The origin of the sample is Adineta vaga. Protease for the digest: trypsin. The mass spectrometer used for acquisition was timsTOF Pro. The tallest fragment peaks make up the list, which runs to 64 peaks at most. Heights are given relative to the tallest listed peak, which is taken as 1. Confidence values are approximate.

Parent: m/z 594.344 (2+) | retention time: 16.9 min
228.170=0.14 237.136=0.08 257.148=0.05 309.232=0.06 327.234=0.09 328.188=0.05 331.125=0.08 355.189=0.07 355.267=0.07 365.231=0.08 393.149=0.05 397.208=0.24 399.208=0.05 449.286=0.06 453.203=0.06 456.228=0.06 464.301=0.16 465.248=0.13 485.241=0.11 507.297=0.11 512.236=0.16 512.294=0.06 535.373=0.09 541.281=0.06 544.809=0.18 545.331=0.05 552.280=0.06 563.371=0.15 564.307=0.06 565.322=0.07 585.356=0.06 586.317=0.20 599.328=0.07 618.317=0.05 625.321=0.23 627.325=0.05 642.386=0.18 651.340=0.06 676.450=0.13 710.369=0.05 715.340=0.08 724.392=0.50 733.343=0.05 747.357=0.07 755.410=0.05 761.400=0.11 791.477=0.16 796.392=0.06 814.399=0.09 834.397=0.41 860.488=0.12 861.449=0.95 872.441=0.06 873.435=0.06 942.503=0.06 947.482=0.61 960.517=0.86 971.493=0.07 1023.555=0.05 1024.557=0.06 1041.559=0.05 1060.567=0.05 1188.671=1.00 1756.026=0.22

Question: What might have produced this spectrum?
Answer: VKVHVIDSYK (0.99)

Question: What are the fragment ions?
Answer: 861.449 (y7), 960.517 (y8), 724.392 (y6), 397.208 (y3), 625.321 (y5), 544.809 (y9^2), 791.477 (b7), 512.236 (y4), 464.301 (b4), 563.371 (b5), 228.170 (b2), 465.248 (internal-HVID), 676.450 (b6), 860.488 (b8-H2O), 535.373 (a5), 327.234 (b3), 237.136 (internal-VH), 365.231 (internal-KVH), 942.503 (y8-H2O), 449.286 (internal-VHVI), 309.232 (b3-H2O), 1024.557 (b9-NH3), 328.188 (internal-VID), 1023.555 (b9-H2O)

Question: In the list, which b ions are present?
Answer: b2, b3, b4, b5, b6 and b7.

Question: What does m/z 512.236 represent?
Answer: At m/z 512.236 the ion is y4, which denotes the last 4 residues (DSYK), charge 1+.